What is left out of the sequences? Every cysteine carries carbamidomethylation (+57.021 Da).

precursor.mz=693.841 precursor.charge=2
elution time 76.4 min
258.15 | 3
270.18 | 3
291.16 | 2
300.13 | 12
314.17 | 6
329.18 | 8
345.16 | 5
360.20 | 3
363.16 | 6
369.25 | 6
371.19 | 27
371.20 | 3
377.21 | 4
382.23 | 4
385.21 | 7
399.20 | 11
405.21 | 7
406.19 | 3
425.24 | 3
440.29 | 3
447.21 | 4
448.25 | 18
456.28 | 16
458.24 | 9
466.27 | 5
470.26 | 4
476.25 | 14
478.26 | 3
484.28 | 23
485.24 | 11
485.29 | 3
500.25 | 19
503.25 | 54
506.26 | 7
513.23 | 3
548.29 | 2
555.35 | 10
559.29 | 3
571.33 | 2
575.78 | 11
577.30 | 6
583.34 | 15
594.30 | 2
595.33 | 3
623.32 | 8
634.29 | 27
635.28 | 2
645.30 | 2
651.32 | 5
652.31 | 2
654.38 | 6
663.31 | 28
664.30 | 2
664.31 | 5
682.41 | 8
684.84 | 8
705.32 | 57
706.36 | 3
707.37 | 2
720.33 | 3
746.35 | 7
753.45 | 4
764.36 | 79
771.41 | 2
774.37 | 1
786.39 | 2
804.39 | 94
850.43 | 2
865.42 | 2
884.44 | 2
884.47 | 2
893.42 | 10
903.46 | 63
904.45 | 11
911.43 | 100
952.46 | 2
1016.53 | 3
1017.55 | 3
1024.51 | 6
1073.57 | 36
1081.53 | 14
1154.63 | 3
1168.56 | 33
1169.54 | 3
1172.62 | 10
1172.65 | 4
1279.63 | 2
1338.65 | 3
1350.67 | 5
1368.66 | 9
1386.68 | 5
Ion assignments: SGL internal (258.15), y3 (300.13), b4-H2O (345.16), y4 (399.20), FSGL internal (405.21), y8-H2O^2+ (447.21), a5 (448.25), b5-H2O (458.24), b5 (476.25), y5 (500.25), y11-H2O^2+ (575.78), a6 (595.33), b6 (623.32), y6-H2O (645.30), y6 (663.31), p-H2O^2+ (684.84), b7-H2O (706.36), y7-H2O (746.35), y7 (764.36), y8-H2O (893.42), y8 (911.43), y9 (1024.51), y10 (1081.53), y11 (1168.56), p (1386.68)
What it could be:
1) AFSGLFTYTVSGH (99%)
Modified residues: none | Formula: C65H91N15O19 | Calculated monoisotopic mass: 1385.6616 Da | Bond coverage: 9 of 12 | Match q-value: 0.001 | Specificity: one end was not made by the enzyme | Residues the ladder does not order: A1-F2, S11-H13

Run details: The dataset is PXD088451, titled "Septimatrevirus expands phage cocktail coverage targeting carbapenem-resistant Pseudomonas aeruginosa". Peptides were produced with trypsin as the protease. Spectrometer: timsTOF HT.